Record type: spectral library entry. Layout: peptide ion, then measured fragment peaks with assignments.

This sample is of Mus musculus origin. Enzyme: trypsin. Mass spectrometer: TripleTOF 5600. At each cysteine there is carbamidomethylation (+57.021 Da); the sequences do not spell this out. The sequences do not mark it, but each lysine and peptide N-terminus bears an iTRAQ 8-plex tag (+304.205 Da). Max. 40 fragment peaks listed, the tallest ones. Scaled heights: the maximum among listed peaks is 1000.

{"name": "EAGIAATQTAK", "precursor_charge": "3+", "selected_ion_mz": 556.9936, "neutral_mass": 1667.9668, "peak_mz": [112.0760,139.0885,141.0940,143.1028,145.1041,158.0811,159.1055,160.0886,162.0953,166.1018,189.1145,201.1822,203.1824,205.1915,219.1972,221.1929,223.2052,226.1220,317.1607,321.2126,362.2307,429.2141,434.2559,451.3178,463.2866,505.3005,522.3524,562.3130,613.3365,613.3652,623.3986,647.3987,675.3996,734.4385,746.4124,746.4339,746.4601,817.4856,852.5242,889.4358], "height": [44,51,51,49,71,173,65,1000,308,73,43,154,51,52,64,48,48,46,45,78,117,56,135,203,49,54,87,500,51,51,102,94,295,44,86,162,43,73,44,46], "assignment": ["","","","","","","","","","","","","","","","","","","","","","","b1","y1","","b2","y2","b3","","","y3","a4","b4","y4-NH3","","b5","","b6","y5",""]}
How sure: confident

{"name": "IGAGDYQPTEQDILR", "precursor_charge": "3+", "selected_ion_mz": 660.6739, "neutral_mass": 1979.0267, "peak_mz": [136.0752,143.1022,145.1029,158.0888,159.0985,160.0882,162.0945,171.0588,175.1201,201.1841,203.1856,219.1952,305.2110,317.1683,323.2200,355.1309,401.2889,418.2989,420.2359,451.3111,475.3136,487.3152,533.3196,615.3272,618.4064,646.4033,649.3375,718.3859,718.4131,759.4851,773.3716,773.3926,816.5119,874.4565,886.4857,953.5043,971.4951,971.5215,1015.5057,1092.5953], "height": [939,264,235,217,349,859,226,614,896,369,225,262,350,208,179,168,263,352,953,173,196,180,840,528,236,841,207,292,473,282,321,1000,225,190,218,192,424,614,196,252], "assignment": ["imm. Y","","","","","","","","y1","","","","","","","","y3","b1","","","","","","","","","","","b5","","y14-NH3++","","","","","y8-H2O","","y8","",""]}
How sure: probable

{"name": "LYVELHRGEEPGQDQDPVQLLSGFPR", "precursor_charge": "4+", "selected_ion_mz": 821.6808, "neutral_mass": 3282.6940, "peak_mz": [143.1024,169.1329,197.1265,212.1337,219.1932,255.1418,272.1679,305.2091,325.1843,398.1579,418.2922,418.3050,438.2687,476.2512,476.2784,563.2906,563.3095,581.3499,641.2487,676.3684,676.4037,680.4255,722.3622,789.4543,789.4794,809.4697,900.4985,917.5023,917.5299,922.5640,965.0042,1016.5881,1086.0660,1113.5911,1113.6385,1113.6667,1113.6858,1228.6593,1530.8239,2171.0537], "height": [281,281,230,212,230,593,365,251,445,219,698,310,244,256,205,798,670,460,519,723,230,358,205,409,307,460,333,333,1000,230,205,230,205,256,978,540,230,230,410,884], "assignment": ["","int PV-CO","int PV","","","y2-NH3","y2","tag ion","int PVQ","","b1","","int PVQL","y4","","y5","","b2","int PGQDQD","y6","","b3","","y7","","b4","y8-NH3","","y8","b5","","y9","","","y10","","","y11","b10","b16"]}
How sure: confident